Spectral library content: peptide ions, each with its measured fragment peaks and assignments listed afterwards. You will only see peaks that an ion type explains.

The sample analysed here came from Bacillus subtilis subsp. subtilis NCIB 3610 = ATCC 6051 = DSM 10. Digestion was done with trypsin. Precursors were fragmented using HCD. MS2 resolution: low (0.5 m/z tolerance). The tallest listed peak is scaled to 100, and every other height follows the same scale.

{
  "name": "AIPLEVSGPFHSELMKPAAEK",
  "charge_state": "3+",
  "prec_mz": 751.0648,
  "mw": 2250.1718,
  "masses": [258.1, 347.3, 497.2, 515.2, 620.9, 689.8, 742.8, 814.8, 864.5, 887.5, 929.0, 985.5, 1034.0],
  "heights": [15.6, 21.5, 20.9, 100.0, 23.7, 72.5, 21.3, 33.1, 46.6, 41.1, 51.1, 31.7, 18.2],
  "ion": ["y2-H2O or y5++", "y3", "y5-H2O or b10-H2O++", "y5", "y11++", "y19+++", "y13++", "y15++", "b9 or y16++", "y8", "y17++", "y18++", "y19++"]
}
P(correct): 99%

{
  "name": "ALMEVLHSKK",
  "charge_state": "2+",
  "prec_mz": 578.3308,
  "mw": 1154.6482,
  "masses": [275.2, 288.2, 316.2, 344.1, 362.2, 420.8, 445.2, 481.2, 486.5, 499.2, 500.2, 542.9, 569.4, 612.3, 613.3, 694.3, 711.3, 712.4, 822.4, 840.4, 841.4, 971.4, 972.5],
  "heights": [16.2, 23.7, 17.9, 9.3, 41.8, 12.2, 20.2, 13.4, 71.0, 51.2, 9.5, 24.0, 12.2, 51.2, 11.5, 12.2, 61.1, 15.2, 17.9, 76.6, 31.0, 100.0, 32.5],
  "ion": ["y2", "a3", "b3", "y3-H2O", "y3", "y7++", "b4", "y4-H2O", "y8++", "y4", "y4 iso1", "y9++", "precursor-H2O++", "y5", "y5 iso1", "y6-NH3", "y6", "y6 iso1", "y7-H2O", "y7", "y7 iso1", "y8", "y8 iso1"]
}
P(correct): 99%